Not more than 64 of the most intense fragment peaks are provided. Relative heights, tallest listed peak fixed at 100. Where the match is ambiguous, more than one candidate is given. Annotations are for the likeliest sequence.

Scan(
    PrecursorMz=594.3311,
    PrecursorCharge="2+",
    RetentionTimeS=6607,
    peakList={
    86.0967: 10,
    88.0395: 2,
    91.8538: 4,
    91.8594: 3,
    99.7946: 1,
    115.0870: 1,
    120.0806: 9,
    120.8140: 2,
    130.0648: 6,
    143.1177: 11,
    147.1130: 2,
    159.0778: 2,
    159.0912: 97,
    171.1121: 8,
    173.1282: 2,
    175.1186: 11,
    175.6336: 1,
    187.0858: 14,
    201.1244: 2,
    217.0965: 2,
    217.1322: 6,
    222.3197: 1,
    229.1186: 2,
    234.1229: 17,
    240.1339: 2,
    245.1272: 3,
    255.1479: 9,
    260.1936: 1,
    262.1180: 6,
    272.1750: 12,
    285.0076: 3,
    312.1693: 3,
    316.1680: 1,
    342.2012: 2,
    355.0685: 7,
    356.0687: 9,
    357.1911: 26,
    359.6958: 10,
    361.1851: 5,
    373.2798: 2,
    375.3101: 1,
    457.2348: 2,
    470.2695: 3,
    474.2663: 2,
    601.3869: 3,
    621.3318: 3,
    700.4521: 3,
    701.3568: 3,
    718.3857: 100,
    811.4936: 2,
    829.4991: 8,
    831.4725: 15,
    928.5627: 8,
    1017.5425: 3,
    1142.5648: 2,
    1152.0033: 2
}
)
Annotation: y1 175.1186 | y3 361.1851 | y4 474.2663 | y5 621.3318 | y6 718.3857 | y6++ 359.6958 | y7 831.4725 | y8 1017.5425 | b2 171.1121 | b3 357.1911 | b4 470.2695 | y4-NH3 457.2348 | y6-NH3 701.3568 | a2 143.1177 | int(PF-CO) 217.1322 | int(PF) 245.1272 | imm L/I 86.0967 | imm F 120.0806 | imm W 159.0912
Best candidate: GLWLPFLGER
Est. probability: 0.99
Calculated monoisotopic mass: 1186.6499 Da
Precursor error: -1.9 ppm
Explained intensity: 69%
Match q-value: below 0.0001
Protein: Pro-apoptotic serine protease NMA111 (NMA111, P53920)
Location: 716-725
Taxon: Saccharomyces cerevisiae
Measured neutral mass: 1186.648 Da
Order not shown by the fragments: G1-L2, G8-E9

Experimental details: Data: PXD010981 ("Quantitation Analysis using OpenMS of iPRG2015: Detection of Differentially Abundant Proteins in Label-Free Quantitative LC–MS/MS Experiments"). Organism: Saccharomyces cerevisiae. Recorded for this sample: strain: S288c (ATCC 204508); material: tryptic digest of whole cells with spiked-in protein digests; spike-in mixture: sample 1. Peptides were produced with trypsin as the protease. Spectra were acquired by HCD fragmentation; the instrument was Q Exactive.